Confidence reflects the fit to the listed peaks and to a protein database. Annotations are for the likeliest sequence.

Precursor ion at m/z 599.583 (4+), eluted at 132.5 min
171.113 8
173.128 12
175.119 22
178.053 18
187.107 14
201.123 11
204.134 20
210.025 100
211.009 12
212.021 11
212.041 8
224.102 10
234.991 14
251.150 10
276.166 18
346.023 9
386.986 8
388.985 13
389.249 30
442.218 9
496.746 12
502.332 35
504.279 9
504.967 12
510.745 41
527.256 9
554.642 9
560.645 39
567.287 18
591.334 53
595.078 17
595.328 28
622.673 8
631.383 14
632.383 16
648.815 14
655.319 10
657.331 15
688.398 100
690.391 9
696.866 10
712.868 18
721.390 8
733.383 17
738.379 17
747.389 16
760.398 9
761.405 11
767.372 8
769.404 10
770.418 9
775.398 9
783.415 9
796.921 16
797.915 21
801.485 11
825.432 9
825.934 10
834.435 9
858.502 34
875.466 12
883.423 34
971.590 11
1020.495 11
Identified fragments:
171.113 → internal IG
175.119 → y1
251.150 → internal HI
276.166 → y2
389.249 → y3
442.218 → b8++
502.332 → y4
504.967 → y13+++
510.745 → b9++
527.256 → b5
567.287 → b10++
595.078 → parent-H2O++++
595.328 → parent-NH3++++
631.383 → y5
648.815 → b11++
655.319 → b6
688.398 → y6
712.868 → b12++
760.398 → b13-H2O++
769.404 → b13++
797.915 → b14++
801.485 → y7
858.502 → y8
883.423 → b8
971.590 → y9
1020.495 → b9
Call: SPARDQLDHIYKIGIGELITR
Confidence: firm
Chemical formula: C106H175N31O32
Monoisotopic mass: 2394.3019 Da
Backbone bonds with an ion: 15 of 20
Species: Mus musculus
Measured neutral mass: 2394.303 Da
Residues the ladder does not order: S1-D5, L7-D8

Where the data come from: Organisms in this study: Homo sapiens and Mus musculus. Protease: trypsin. Spectra were acquired on Q Exactive.